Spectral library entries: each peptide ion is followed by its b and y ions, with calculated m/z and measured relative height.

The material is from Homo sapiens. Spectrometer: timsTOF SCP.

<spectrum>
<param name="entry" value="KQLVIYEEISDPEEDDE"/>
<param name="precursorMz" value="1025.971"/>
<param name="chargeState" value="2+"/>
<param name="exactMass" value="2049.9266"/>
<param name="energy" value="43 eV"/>
<mass>263.087 370.245 378.114 469.313 507.157 582.397 636.200 733.252 745.461 848.279 874.503 935.311 1003.546 1048.395 1116.630 1177.438 1203.662 1318.689</mass>
<abundance>63 52 36 37 38 100 26 52 36 23 21 42 23 12 30 25 22 25</abundance>
<assignment>"y2" "b3" "y3" "b4" "y4" "b5" "y5" "y6" "b6" "y7" "b7" "y8" "b8" "y9" "b9" "y10" "b10" "b11"</assignment>
</spectrum>

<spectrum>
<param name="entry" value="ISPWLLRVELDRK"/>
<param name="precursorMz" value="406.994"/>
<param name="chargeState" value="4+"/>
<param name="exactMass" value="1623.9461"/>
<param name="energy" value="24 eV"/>
<mass>458.272 531.325 571.356 664.396 759.436</mass>
<abundance>61 39 100 84 95</abundance>
<assignment>"y7++" "y4" "y9++" "y10++" "y6"</assignment>
</spectrum>

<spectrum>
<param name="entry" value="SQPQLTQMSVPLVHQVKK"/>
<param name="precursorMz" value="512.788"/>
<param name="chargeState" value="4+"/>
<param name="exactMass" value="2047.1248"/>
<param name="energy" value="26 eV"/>
<mass>216.098 320.200 474.803 502.335 524.337 554.293 633.374 639.394 655.341 697.403 738.462 783.400 851.546 948.599</mass>
<abundance>36 42 100 48 6 38 36 7 13 17 44 33 28 28</abundance>
<assignment>"b2" "y5++" "y8++" "y4" "y9++" "b5" "y11++" "y5" "b6" "y12++" "y6" "b7" "y7" "y8"</assignment>
</spectrum>

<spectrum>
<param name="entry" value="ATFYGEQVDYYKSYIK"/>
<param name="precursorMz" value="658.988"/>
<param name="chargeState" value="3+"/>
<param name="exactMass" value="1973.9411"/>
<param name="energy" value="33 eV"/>
<mass>260.197 320.160 423.260 482.761 483.224 510.292 540.274 589.808 638.387 653.838 718.359 746.870 801.451 828.401 901.935 964.514 1079.541 1178.609 1492.732</mass>
<abundance>24 76 39 63 46 82 41 36 100 31 46 72 47 49 36 53 17 17 43</abundance>
<assignment>"y2" "b3" "y3" "y7++" "b4" "y4" "y8++" "y9++" "y5" "y10++" "y11++" "y12++" "y6" "y13++" "y14++" "y7" "y8" "y9" "y12"</assignment>
</spectrum>

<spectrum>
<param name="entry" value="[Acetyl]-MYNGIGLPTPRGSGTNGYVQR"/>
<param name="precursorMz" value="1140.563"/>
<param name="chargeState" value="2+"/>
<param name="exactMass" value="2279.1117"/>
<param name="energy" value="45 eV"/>
<mass>303.178 337.122 451.165 508.186 888.428</mass>
<abundance>69 86 54 69 100</abundance>
<assignment>"y2" "b2" "b3" "b4" "b8"</assignment>
</spectrum>

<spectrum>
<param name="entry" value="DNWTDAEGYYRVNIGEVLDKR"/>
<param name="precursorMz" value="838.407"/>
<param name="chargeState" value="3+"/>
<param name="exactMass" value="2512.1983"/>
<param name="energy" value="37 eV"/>
<mass>230.077 303.214 416.156 517.204 531.325 630.393 703.268 759.436 816.457 841.455 941.495 999.008 1049.532 1142.572</mass>
<abundance>80 82 45 84 99 37 20 31 11 93 54 46 100 76</abundance>
<assignment>"b2" "y2" "b3" "b4" "y4" "y5" "b6" "y6" "y7" "y14++" "y16++" "y17++" "y18++" "y19++"</assignment>
</spectrum>

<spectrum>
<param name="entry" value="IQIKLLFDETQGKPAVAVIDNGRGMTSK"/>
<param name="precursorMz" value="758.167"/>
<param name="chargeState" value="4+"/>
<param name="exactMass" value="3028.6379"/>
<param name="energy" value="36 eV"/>
<mass>242.150 335.193 355.234 425.714 466.233 483.329 523.254 589.303 596.413 601.345 624.822 665.374 674.356 709.497 736.377 757.932 758.401 806.459 850.420 914.989 965.447 971.592 1078.531 1087.547 1100.635 1177.599</mass>
<abundance>29 16 50 21 16 38 26 16 28 61 54 39 26 10 27 31 100 31 28 24 17 38 33 12 40 26</abundance>
<assignment>"b2" "y3" "b3" "y8++" "y4" "b4" "y5" "y11++" "b5" "b10++" "y12++" "b11++" "y13++" "b6" "y7" "b13++" "y15++" "b14++" "y8" "y18++" "y9" "b8" "y10" "y21++" "b9" "y11"</assignment>
</spectrum>